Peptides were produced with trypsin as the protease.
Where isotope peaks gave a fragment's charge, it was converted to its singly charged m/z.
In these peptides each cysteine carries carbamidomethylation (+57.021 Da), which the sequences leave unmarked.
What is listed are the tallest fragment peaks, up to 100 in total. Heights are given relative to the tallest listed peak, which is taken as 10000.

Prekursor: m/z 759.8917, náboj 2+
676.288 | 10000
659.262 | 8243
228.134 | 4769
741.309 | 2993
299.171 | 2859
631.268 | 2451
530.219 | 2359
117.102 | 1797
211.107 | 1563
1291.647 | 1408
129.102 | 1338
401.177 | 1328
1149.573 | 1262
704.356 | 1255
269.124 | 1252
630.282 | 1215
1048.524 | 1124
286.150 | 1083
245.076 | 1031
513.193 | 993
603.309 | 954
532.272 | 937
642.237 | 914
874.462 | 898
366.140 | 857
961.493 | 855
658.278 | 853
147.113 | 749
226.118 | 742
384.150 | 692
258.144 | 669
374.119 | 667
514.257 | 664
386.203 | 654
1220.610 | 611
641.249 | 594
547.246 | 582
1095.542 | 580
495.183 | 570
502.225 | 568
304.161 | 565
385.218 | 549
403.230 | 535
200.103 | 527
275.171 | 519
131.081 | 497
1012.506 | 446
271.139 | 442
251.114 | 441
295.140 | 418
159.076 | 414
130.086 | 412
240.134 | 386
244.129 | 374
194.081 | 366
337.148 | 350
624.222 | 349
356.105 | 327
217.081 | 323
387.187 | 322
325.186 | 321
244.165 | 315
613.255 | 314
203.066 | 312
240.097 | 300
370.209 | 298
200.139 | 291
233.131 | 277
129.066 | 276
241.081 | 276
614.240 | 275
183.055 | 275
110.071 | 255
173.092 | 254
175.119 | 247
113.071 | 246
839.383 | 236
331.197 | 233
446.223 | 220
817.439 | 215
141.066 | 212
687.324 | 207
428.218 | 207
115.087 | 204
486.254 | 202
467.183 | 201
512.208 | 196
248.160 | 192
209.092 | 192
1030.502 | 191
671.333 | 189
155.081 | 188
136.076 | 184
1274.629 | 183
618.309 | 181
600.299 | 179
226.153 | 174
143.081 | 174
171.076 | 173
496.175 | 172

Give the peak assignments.
147.113 → y1
275.171 → y2
403.230 → y3
532.272 → y4
603.309 → y5
704.356 → y6
817.439 → y7
874.462 → y8
961.493 → y9
1048.524 → y10
1149.573 → y11
1220.610 → y12
1291.647 → y13
228.134 → b2
299.171 → b3
370.209 → b4
129.102 → y1-H2O
130.086 → y1-NH3
258.144 → y2-NH3
385.218 → y3-H2O
386.203 → y3-NH3
514.257 → y4-H2O
687.324 → y6-NH3
1274.629 → y13-NH3
211.107 → b2-NH3
200.139 → a2
226.118 → int(AAT-H2O)
244.129 → int(AAT)
271.139 → int(QAA)

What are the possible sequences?
VQAATSSGLTAEQQK
ID confidence: 99%

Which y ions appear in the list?
y1, y2, y3, y4, y5, y6, y7, y8, y9, y10, y11, y12 and y13.